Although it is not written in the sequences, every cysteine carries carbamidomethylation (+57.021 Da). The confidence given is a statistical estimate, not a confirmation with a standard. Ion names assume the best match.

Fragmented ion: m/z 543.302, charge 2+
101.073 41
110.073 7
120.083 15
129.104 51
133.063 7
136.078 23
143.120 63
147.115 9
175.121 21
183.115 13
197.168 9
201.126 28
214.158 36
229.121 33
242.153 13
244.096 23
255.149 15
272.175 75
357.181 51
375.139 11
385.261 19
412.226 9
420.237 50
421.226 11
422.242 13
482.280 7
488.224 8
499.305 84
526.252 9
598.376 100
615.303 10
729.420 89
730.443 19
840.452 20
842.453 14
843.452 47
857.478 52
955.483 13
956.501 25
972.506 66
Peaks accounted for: {"y1": 175.121, "y2": 272.175, "y3": 385.261, "y4": 499.305, "y5": 598.376, "y6": 729.420, "y7": 857.478, "y8": 972.506, "b2": 229.121, "b3": 357.181, "b4": 488.224, "y2-NH3": 255.149, "y4-NH3": 482.280, "y7-NH3": 840.452, "y8-NH3": 955.483, "a2": 201.126, "internal DQ": 244.096, "internal DQM": 375.139, "immonium Q": 101.073}
First choice: IDQMVNIPR, probability 0.99
Modifications: none
Calculated mass: 1084.5699 Da
Explained intensity: 62%
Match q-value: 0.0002
Source protein: Thiamine pyrophosphate-dependent dehydrogenase E1 component subunit alpha (RAK27_09520, A0AAW9K5G8)
Protein's organism: Carnobacterium maltaromaticum

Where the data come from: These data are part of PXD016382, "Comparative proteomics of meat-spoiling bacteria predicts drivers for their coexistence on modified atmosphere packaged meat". Recorded for this sample: material: bacterial cells; medium: meat simulation medium; time: exponential growth phase. Protein cleavage by trypsin. Fragmentation: HCD; instrument: Q Exactive HF-X.